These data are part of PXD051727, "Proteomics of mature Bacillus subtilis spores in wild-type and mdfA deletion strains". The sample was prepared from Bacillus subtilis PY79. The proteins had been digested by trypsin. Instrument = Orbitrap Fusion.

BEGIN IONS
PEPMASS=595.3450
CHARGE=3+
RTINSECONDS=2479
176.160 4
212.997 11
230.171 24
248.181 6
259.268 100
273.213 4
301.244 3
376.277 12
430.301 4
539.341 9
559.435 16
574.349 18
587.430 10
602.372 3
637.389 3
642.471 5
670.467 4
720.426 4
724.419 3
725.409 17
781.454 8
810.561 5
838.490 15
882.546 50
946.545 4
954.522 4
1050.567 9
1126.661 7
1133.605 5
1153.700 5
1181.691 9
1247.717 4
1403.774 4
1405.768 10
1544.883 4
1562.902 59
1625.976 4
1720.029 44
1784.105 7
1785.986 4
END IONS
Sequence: [+229.1629]-K[+229.1629]M[+15.9949]PDIGEYK[+229.1629] (prob. 99%)
PTMs: a TMT 6/10/11-plex tag on the N-terminus, a TMT 6/10/11-plex tag on K1, oxidation on M2 and a TMT 6/10/11-plex tag on K9; Formula: C72[13C]12H137N14[15N]3O22S; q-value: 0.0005; Source protein: Iron-sulfur cluster assembly protein SufB (sufB, O32162); Residues: 4-12; Neutral mass: 1783.013 Da
Annotation:
mz,ion
230.171,intact tag
376.277,y1
539.341,y2
559.435,a1
587.430,b1
670.467,b2-CH4SO
725.409,y4
838.490,y5
882.546,b4-CH4SO
946.545,b4
1050.567,y7
1133.605,y8-CH4SO
1181.691,b7-CH4SO